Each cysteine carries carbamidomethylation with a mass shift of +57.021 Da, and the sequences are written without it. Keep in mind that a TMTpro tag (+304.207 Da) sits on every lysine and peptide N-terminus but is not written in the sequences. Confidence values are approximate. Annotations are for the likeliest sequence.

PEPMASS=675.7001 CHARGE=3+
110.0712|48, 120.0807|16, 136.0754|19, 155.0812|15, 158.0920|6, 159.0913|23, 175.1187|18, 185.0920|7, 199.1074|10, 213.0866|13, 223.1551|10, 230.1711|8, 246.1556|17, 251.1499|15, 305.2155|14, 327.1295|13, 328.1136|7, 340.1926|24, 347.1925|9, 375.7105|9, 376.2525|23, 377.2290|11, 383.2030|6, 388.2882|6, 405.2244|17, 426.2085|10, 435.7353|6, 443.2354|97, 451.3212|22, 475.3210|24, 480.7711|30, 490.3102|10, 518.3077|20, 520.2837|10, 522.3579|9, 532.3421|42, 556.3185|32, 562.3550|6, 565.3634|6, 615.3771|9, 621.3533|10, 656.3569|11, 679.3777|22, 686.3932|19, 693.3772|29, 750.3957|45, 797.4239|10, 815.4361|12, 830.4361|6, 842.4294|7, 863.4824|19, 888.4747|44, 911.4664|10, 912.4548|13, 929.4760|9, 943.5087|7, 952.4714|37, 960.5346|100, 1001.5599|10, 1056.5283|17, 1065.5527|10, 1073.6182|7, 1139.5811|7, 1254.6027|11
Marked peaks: 175.1187 y1 +R, 443.2354 y5, 556.3185 y6 +L, 693.3772 y7 +H, 347.1925 y7++, 863.4824 y9 +GL, 960.5346 y10 +P, 480.7711 y10++, 1073.6182 y11 +I, 376.2525 b1 +A, 475.3210 b2 +V, 532.3421 b3 +G, 679.3777 b4 +M(ox), 952.4714 b7 +ASD, 1065.5527 b8 +I, 158.0920 y1-NH3, 426.2085 y5-NH3, 943.5087 y10-NH3, 615.3771 b4-CH4SO, 1001.5599 b8-CH4SO, 888.4747 b16-H2O++, 155.0812 int PG, 223.1551 int LH-CO, 251.1499 int LH, 405.2244 int PGLH, 518.3077 int PGLHL, 110.0712 imm. H, 305.2155 whole tag
Call: AVGM(ox)ASDIPGLHLPGGGR [99%]
Modifications: oxidation on M4; Calculated monoisotopic mass: 2024.0798 Da; Precursor mass error: -0.6 ppm; Explained intensity: 62%; Backbone bonds with an ion: 11 of 17; Protein: Golgi-specific brefeldin A-resistance guanine nucleotide exchange factor 1 (GBF1, Q92538); Position in protein: 635-652

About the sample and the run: The sample material stems from Homo sapiens. Experimental condition: material: cells. The digest was prepared with trypsin. Peptides were fragmented with HCD.